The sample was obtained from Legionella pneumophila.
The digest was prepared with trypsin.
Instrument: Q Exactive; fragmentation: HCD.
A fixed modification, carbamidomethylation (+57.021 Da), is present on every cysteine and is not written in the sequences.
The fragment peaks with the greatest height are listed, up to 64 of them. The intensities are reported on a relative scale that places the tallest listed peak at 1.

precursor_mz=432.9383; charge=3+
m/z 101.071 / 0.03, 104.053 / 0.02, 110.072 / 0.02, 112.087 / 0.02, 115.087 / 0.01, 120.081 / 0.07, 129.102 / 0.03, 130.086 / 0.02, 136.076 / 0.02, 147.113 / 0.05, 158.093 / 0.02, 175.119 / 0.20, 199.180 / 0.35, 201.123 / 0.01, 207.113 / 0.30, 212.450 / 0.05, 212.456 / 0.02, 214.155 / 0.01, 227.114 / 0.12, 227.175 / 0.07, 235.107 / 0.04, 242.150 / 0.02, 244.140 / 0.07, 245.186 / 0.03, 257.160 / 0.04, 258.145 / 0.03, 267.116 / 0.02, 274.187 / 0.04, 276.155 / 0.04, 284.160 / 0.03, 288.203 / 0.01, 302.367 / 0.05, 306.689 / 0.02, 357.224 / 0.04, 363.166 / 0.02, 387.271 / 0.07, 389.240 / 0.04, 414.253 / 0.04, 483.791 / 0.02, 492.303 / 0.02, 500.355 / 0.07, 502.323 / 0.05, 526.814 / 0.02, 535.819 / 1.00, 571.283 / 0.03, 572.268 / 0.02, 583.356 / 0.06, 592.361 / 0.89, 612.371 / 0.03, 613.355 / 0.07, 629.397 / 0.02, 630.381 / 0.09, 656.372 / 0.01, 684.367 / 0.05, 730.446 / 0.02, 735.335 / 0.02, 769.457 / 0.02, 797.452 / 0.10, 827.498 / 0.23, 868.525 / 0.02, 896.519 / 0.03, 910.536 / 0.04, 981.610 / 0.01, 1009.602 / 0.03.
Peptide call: ILSRPTEIIVR (prob. 99%)
PTMs: none; Calculated mass: 1295.7925 Da; Precursor mass error: +0.4 ppm; Explained intensity: 69%; Cleavages seen: 10 of 10; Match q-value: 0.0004; Neutral mass: 1295.793 Da; Order not shown by the fragments: none
Peak labels: 535.82: y9++, 592.36: y10++, 199.18: a2, 827.50: y7, 175.12: y1, 797.45: b7, 387.27: y3, 500.36: y4, 244.14: SR internal, 227.18: b2, 583.36: y10-H2O++, 357.22: LSR internal, 257.16: y2-NH3, 274.19: y2, 414.25: y7++, 910.54: b8, 612.37: y5-NH3, 769.46: a7, 730.45: y6, 492.30: y8++, 629.40: y5, 483.79: y8-NH3++, 526.81: y9-H2O++, 158.09: y1-NH3, 112.09: immonium R-NH3, 306.69: y5-NH3++, 201.12: LS internal
Another precursor seems to contribute: SFQIIEK, charge 2, m/z 432.75; its peaks: 147.11: y1, 235.11: b2, 276.16: y2, 363.17: b3, 389.24: y3, 502.32: y4, 630.38: y5